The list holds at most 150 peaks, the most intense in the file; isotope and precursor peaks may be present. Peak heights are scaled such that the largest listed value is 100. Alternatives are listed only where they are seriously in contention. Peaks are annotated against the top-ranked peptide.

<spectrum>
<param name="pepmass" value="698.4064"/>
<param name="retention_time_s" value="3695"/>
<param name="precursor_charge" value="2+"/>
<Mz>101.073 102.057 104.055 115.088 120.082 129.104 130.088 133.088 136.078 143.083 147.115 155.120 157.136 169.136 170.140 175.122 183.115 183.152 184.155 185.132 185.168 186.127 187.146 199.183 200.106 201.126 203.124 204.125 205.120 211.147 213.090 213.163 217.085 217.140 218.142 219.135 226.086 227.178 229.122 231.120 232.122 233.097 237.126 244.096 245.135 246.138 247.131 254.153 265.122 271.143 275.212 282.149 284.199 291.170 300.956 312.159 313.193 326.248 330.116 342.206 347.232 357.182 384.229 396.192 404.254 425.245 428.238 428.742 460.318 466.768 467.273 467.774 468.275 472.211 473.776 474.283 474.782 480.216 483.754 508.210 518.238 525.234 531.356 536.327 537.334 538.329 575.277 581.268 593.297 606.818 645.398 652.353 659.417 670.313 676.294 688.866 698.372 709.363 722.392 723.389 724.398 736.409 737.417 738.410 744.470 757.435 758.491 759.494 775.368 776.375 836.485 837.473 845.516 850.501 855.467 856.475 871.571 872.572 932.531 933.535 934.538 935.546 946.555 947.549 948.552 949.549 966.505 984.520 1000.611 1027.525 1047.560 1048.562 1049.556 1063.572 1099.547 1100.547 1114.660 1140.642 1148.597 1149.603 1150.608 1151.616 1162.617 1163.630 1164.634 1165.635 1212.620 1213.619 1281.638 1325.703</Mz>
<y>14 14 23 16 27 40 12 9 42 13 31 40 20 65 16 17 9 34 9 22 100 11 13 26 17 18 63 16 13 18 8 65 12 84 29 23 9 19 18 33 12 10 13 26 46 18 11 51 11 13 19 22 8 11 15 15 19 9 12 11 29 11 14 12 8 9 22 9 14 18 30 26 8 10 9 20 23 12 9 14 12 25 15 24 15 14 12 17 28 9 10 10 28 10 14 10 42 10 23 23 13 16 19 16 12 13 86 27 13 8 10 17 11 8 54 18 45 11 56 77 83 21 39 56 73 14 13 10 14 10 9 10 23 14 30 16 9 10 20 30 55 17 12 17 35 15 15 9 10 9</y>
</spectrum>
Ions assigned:
147.115 y(1) +K
347.232 y(3) +TV
460.318 y(4) +L
531.356 y(5) +A
659.417 y(6) +Q
758.491 y(7) +V
871.571 y(8) +I
1000.611 y(9) +E
1114.660 y(10) +N
282.149 b(3) +D[Dehydrated]AL
396.192 b(4) +N
525.234 b(5) +E
1049.556 b(10)
1150.608 b(11) +T
129.104 y(1)-H2O
130.088 y(1)-NH3
508.210 b(5)-NH3
254.153 a(3)
101.073 imm Q
102.057 imm E
759.494 y(7) isotope
872.572 y(8) isotope
1151.616 b(11) isotope
Leading candidate: D[Dehydrated]ALNEIVQALTVK
Probability correct: 85%
Close rivals: other, 15%
Modifications: dehydration on D1; Calculated mass: 1394.7769 Da; Precursor error: +15.3 ppm; Explained intensity: 18%; Backbone bonds with an ion: 10 of 12; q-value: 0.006; Measured neutral mass: 1394.798 Da; Residues the ladder does not order: D1-L3

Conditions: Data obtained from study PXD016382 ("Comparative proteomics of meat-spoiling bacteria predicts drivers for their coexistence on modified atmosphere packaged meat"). The sample was digested using trypsin. Precursors were fragmented using HCD; instrument: Q Exactive HF-X.